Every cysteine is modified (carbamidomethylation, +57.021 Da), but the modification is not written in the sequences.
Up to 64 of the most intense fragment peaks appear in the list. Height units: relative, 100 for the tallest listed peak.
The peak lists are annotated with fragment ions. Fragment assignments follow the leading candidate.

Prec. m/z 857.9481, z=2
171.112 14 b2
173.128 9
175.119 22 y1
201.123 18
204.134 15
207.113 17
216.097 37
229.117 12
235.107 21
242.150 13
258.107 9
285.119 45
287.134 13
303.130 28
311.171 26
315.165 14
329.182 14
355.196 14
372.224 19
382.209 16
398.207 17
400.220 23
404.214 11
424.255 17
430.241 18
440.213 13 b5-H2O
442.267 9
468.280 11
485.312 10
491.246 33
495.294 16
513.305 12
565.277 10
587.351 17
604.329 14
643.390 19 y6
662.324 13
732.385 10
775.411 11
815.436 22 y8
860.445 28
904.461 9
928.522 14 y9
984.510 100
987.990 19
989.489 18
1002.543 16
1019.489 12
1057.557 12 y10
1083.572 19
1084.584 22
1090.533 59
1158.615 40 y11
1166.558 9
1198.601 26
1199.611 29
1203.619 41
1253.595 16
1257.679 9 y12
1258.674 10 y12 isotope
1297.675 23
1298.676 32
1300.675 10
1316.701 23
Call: VAEGTVTEIGDLGLNAR
How sure: high
Calculated mass: 1713.8897 Da
Error: -4.7 ppm
Matched intensity: 14%
Bonds covered: 8 of 16
From protein: Glycine betaine/proline ABC transporter, periplasmic substrate-binding protein (SPO1131, Q5LUC3)
Species: Ruegeria pomeroyi
Precursor neutral mass: 1713.882 Da
Probable co-eluting peptide: TNSIVDVPQGDELLGR (2+, m/z 856.94): b2 216.097, b3 303.130, y5 587.351, y9 984.510, y10 1083.572, y11 1198.601, y12 1297.675

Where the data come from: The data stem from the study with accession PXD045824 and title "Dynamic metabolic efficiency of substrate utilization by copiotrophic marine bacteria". Species in the dataset: Alteromonas macleodii and Ruegeria pomeroyi DSS-3. Conditions of this sample: strain: DSS-3; material: cells; medium: acetate. The proteins underwent trypsin digestion. Measurements were performed with Orbitrap Fusion as the instrument.